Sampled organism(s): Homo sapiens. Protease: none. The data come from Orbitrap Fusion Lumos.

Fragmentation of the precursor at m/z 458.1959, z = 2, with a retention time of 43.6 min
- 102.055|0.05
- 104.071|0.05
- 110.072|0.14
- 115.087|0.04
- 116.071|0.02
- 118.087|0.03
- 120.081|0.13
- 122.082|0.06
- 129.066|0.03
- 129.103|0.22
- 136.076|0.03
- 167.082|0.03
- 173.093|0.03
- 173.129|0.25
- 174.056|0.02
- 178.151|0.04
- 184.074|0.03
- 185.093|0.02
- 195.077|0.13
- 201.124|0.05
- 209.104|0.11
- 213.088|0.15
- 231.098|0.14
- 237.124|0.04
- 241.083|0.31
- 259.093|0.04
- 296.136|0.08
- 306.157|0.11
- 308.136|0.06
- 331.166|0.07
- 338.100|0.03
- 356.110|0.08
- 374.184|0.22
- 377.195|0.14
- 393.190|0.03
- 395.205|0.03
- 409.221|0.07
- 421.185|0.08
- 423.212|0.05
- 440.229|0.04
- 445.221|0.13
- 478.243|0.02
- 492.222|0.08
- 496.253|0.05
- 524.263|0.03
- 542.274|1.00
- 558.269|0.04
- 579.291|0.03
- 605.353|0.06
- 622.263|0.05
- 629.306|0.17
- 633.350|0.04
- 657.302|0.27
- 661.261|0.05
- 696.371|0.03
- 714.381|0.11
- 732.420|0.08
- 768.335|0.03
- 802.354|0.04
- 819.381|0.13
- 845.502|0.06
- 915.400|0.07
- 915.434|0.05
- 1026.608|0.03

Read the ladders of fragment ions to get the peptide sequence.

The precursor ion at m/z 458.1959 carries charge 2+, so its neutral mass is 914.377 Da.

y ions, from the C-terminus, starting at water plus a proton (19.018):
y2 237.124: +218.106 = possibly A + F
y3 374.184: +137.060 = H
y4 445.221: +71.037 = A
y5 542.274: +97.053 = P
y6 657.302: +115.028 = D
Last y ion to whole peptide (MH+): 258.08 = possibly E + E

Together the steps give [258.08 Da]DPAH[218.106 Da], with each open stretch written as its mass.

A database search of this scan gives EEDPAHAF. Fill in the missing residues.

258.08 Da is EE, whose residues add up to 258.085.
218.106 Da is AF, whose residues add up to 218.106.
The whole peptide comes to 914.377 Da, against 914.377 measured.

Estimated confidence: confident, 99%
Peak identities: [(542.274, "y5"), (241.083, "b2-18"), (657.302, "y6"), (374.184, "y3"), (213.088, "int(DP)"), (231.098, "a2"), (110.072, "imm(H)"), (377.195, "int(PAHA)"), (445.221, "y4"), (120.081, "imm(F)"), (306.157, "int(PAH)"), (209.104, "int(AH)"), (356.110, "b3-18"), (421.185, "int(DPAH)"), (102.055, "a1"), (661.261, "b6-18"), (259.093, "b2"), (237.124, "y2"), (768.335, "y7-18"), (185.093, "int(DP-28)")]